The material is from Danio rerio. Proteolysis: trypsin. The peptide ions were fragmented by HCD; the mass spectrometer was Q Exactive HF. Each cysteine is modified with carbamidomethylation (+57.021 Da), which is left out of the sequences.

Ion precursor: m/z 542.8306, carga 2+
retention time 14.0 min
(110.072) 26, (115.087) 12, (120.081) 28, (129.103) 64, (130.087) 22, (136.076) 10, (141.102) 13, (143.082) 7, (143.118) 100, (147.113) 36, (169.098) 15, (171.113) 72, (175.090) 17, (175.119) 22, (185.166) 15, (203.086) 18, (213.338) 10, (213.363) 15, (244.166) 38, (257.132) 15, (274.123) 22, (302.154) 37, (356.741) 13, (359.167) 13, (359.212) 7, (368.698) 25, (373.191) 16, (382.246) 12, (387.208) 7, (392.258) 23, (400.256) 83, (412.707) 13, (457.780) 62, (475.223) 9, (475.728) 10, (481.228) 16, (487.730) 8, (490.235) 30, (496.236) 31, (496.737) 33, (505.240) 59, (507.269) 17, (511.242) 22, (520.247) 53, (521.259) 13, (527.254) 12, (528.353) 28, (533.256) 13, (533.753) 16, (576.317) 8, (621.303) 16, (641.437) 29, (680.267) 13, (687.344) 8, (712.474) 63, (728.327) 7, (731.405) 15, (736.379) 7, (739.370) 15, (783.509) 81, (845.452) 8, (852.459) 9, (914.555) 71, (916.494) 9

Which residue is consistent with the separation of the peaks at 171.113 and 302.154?
The two peaks differ by 131.041; this matches methionine (M), residue mass 131.040.

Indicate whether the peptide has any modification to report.
Nope.

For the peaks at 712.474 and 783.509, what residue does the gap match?
Gap 71.035: alanine (A), residue mass 71.037.

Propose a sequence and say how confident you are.
AVMAAIKPGVK
Assignment confidence: 99%

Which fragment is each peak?
| m/z | ion |
|---|---|
| 147.113 | y1 |
| 400.256 | y4 |
| 528.353 | y5 |
| 641.437 | y6 |
| 712.474 | y7 |
| 356.741 | y7^2 |
| 783.509 | y8 |
| 392.258 | y8^2 |
| 914.555 | y9 |
| 457.780 | y9^2 |
| 171.113 | b2 |
| 302.154 | b3 |
| 373.191 | b4 |
| 129.103 | y1-18 |
| 130.087 | y1-17 |
| 382.246 | y4-18 |
| 143.118 | a2 |
| 115.087 | internal AA-28 |
| 143.082 | internal AA |
| 175.090 | internal MA-28 |
| 203.086 | internal MA |
| 274.123 | internal MAA |
| 387.208 | internal MAAI |

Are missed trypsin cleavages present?
Zero missed sites.

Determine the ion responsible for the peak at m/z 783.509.
m/z 783.509, ion y8, the last 8 residues (AAIKPGVK), charge 1+.

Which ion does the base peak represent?
Peak at m/z 143.118, assigned a2: the first 2 residues (AV), charge 1+, minus CO.

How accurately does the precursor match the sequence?
The calculated m/z equals 542.8310; accordingly, the error equals -0.7 ppm.